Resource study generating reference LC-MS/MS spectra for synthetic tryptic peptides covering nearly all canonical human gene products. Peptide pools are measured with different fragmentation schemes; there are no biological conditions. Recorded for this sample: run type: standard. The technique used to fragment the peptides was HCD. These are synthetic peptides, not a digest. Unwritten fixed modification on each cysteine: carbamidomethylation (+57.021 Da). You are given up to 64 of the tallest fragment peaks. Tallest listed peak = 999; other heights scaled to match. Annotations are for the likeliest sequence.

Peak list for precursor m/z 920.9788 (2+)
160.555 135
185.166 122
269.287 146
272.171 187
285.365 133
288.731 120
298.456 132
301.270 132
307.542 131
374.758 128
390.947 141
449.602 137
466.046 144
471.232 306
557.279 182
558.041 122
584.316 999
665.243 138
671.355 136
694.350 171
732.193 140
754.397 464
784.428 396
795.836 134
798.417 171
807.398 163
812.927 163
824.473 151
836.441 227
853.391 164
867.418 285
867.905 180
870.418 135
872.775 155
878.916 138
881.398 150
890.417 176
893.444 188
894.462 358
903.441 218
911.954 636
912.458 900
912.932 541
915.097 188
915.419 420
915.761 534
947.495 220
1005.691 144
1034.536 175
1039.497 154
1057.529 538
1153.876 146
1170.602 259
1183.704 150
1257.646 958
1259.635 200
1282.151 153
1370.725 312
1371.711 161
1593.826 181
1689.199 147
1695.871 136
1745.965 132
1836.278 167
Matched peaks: 272.17 [y2], 471.23 [b4], 584.32 [b5], 671.36 [b6], 694.35 [y6], 754.40 [y13++], 784.43 [b7], 894.46 [y8], 912.46 [p-NH3++], 947.50 [b8], 1034.54 [b9], 1057.53 [y9], 1170.60 [y10], 1257.65 [y11], 1370.73 [y12]
Top candidate: IGYHISLYSLSTSFPR (0.99)
Molecular formula: C86H129N21O24
Calculated monoisotopic mass: 1839.9519 Da
Precursor error: -4.8 ppm
Share of listed intensity explained: 41%
Neutral mass: 1839.943 Da
Order taken from the database: I1-Y3, S11-F14, P15-R16